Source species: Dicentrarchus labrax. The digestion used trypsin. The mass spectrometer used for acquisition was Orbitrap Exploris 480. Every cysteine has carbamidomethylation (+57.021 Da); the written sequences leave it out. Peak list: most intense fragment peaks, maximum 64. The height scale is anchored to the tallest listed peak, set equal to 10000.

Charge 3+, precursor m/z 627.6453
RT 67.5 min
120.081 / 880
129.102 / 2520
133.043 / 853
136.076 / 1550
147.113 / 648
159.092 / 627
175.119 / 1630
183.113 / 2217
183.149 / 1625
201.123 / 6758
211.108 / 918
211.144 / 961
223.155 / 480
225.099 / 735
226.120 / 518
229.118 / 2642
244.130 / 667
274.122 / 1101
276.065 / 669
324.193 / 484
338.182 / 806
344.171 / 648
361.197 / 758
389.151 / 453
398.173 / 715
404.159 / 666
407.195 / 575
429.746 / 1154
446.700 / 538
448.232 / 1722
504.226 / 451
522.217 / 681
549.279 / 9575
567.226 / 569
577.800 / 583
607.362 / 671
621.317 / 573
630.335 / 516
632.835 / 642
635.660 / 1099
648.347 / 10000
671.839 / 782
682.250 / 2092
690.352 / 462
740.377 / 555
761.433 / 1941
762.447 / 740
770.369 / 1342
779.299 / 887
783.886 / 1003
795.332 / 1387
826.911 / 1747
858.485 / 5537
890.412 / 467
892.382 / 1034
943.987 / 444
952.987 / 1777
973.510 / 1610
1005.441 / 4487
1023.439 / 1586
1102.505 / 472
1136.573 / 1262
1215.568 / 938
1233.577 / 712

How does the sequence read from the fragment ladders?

The neutral mass of the precursor (m/z 627.6453, 3+) is 1879.914 Da.

The y ions, taken from the C-terminus, build up from water plus a proton (19.018):
y1 175.119: +156.101 = R
y2 361.197: +186.078 = W
y3 448.232: +87.035 = S
y4 549.279: +101.047 = T
y5 648.347: +99.068 = V
y6 761.433: +113.086 = L/I
y7 858.485: +97.052 = P
y8 973.510: +115.025 = D
y9 1136.573: +163.063 = Y
Difference between MH+ and the last y ion: 744.35 = a gap of unknown composition

Reading the b ions from the N-terminus, with a proton (1.007) as the start:
b2 229.118: +228.111 = a gap, perhaps D + L/I, or E + V, or M + P
b? 1023.439: +794.321 = a gap of unknown composition
b? 1233.577: +210.138 = a gap, perhaps L/I + P

Given the precursor mass, the b ion at 229.118 and the y ion at 1136.573 break bonds that are 516.24 apart: a gap of unknown composition

That gives [228.111 Da][516.24 Da]YDPLVTSWR; these steps do not settle the rest. L is written for L/I.

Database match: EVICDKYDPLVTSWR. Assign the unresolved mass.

228.111: EV, 228.111 by calculation
516.24: IC(cam)DK, 516.237 by calculation
Total: 1879.914 Da calculated, 1879.914 Da from the precursor.

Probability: 0.99
Peak annotations:
imm C(cam) 133.043
imm Y 136.076
imm W 159.092
y1+ 175.119
internal-PL-CO 183.149
a2+ 201.123
b2-H2O+ 211.108
internal-PL 211.144
b2+ 229.118
internal-DK 244.130
internal-IC 274.122
internal-CD 276.065
b3-H2O+ 324.193
y2-NH3+ 344.171
y2+ 361.197
internal-ICD 389.151
internal-CDK 404.159
internal-DKY 407.195
y7++ 429.746
y3+ 448.232
internal-DKYD 522.217
y4+ 549.279
internal-CDKY 567.226
y5-H2O+ 630.335
y10++ 632.835
y5+ 648.347
y11++ 690.352
y6+ 761.433
y12++ 770.369
y13++ 826.911
y7+ 858.485
b7-H2O+ 890.412
y8+ 973.510
b8-H2O+ 1005.441
b8+ 1023.439
y9+ 1136.573
b10-H2O+ 1215.568
b10+ 1233.577